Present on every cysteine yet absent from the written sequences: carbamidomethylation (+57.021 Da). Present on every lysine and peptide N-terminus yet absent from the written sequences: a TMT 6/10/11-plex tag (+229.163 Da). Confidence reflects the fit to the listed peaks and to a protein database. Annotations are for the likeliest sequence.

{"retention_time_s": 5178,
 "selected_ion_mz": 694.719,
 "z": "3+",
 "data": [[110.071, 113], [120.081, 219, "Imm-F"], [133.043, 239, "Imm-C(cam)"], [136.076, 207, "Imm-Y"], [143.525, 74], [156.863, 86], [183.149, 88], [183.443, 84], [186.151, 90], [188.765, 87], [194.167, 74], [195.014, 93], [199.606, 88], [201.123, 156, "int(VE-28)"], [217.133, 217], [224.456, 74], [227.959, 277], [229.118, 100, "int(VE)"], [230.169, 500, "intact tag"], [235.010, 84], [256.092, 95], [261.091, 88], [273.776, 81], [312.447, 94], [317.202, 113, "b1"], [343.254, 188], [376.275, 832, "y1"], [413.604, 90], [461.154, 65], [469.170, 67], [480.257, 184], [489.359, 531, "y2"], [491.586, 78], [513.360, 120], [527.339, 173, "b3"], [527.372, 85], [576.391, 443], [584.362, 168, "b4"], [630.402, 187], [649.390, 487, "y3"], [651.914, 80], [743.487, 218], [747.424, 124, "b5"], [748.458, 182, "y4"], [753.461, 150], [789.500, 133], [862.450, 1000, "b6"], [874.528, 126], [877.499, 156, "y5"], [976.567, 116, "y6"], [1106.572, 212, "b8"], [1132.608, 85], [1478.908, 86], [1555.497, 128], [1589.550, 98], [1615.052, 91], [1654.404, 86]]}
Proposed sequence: SPIGYDPFVEVCLK
Reliability: secure, 99%
PTMs: only the fixed ones; Elemental formula: C91[13C]8H154N18[15N]2O26S; Explained intensity: 54%; Bonds covered: 11 of 13; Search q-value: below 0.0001

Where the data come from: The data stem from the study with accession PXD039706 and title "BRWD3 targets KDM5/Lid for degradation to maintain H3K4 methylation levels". In terms of species, the sample is from Drosophila melanogaster. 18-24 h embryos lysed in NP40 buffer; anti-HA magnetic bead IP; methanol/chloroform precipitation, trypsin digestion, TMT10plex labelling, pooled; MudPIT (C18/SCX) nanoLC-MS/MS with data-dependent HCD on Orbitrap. Sample details: material: embryos; time: 18-24 h after egg laying; extract: anti-HA immunoprecipitation; mixed conditions: BRWD3-HA IP and Oregon-R control IP, 3 replicates each. Proteins were subjected to digestion with trypsin. Fragmentation: HCD; instrument: Orbitrap Fusion.